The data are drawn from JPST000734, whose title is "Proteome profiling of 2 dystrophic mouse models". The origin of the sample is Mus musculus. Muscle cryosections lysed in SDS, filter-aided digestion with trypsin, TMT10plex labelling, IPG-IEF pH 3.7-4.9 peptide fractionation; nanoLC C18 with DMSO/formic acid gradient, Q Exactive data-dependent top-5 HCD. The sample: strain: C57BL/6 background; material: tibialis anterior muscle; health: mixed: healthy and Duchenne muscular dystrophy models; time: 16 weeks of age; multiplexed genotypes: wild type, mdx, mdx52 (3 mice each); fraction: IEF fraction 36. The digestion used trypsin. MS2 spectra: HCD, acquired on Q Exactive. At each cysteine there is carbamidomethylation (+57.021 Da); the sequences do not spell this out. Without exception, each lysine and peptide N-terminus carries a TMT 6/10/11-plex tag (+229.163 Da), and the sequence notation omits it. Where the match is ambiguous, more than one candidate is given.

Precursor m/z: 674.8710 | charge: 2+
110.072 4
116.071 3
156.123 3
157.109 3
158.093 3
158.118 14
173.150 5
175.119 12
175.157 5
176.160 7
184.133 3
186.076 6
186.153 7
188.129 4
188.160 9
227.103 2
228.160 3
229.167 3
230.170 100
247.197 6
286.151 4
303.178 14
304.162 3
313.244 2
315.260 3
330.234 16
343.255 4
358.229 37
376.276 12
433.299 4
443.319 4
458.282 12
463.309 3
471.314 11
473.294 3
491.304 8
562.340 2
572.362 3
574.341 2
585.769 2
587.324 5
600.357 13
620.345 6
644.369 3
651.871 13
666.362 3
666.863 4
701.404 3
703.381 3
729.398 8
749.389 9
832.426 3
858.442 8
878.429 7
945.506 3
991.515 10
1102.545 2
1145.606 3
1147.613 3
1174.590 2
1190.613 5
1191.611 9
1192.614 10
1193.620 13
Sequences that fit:
* QLEEEN[Deamidated]K [confident, 99%]
PTMs: deamidation on N6
Calculated monoisotopic mass: 1347.7288 Da
Error: -1.0 ppm
Intensity explained: 53%
Cleavages seen: 6 of 6
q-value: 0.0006
Protein: Myosin-3 (Myh3, P13541)
Position in protein: 1319-1325
Measured neutral mass: 1347.727 Da
Interpreted peaks: [(230.170, "intact tag"), (330.234, "a1"), (358.229, "b1"), (376.276, "y1"), (443.319, "a2"), (471.314, "b2"), (473.294, "y2-H2O"), (491.304, "y2"), (572.362, "a3"), (600.357, "b3"), (620.345, "y3"), (666.362, "parent-NH3^2"), (666.863, "parent-NH3^2 iso1"), (701.404, "a4"), (729.398, "b4"), (749.389, "y4"), (858.442, "b5"), (878.429, "y5"), (991.515, "y6")]